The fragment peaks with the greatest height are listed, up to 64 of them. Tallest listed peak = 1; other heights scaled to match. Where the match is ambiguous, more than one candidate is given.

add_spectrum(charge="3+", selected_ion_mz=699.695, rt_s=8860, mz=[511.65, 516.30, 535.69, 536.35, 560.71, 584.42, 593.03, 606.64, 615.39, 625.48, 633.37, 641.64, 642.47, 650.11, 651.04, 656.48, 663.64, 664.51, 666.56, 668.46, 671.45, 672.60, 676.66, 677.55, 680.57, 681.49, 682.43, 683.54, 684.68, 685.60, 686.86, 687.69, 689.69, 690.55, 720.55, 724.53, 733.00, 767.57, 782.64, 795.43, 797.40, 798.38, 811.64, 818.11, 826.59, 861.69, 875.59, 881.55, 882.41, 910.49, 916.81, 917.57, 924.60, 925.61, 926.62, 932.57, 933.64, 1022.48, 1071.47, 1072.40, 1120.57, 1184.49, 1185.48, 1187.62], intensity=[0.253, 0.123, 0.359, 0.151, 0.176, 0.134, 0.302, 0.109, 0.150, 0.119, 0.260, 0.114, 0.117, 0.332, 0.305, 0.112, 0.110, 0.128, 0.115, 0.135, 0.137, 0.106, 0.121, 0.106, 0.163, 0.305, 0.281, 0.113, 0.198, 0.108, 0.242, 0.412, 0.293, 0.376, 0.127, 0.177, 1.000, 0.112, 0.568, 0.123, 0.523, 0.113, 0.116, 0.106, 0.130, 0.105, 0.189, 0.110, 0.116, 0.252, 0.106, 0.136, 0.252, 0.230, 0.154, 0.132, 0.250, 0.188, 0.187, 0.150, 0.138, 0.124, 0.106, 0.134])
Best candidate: SFISVVSQEPILFDC(+57.02)SIR
Match confidence: confident, 99%
Could also be: none in contention
Modifications: carbamidomethylation on C15
Chemical formula: C94H149N23O29S
Cleavages seen: 7 of 17
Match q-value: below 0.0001
Precursor neutral mass: 2096.063 Da
Labelled peaks:
516.30,b5-H2O+
615.39,b6-H2O+
625.48,y10++
633.37,b6+
733.00,y12++
782.64,y13++
797.40,y6+
798.38,y6+ iso1
875.59,y15++
910.49,y7+
1120.57,y9+
1187.62,b11+

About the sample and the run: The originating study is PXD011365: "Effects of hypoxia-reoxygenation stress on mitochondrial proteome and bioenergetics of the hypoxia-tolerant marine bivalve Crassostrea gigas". organism=Magallana gigas. Sample conditions: material: gill mitochondria; extract: phosphoprotein-enriched mitochondrial proteins. Protease: trypsin. Fragmentation | CID. The fragment scans are low resolution (about ±0.5 m/z).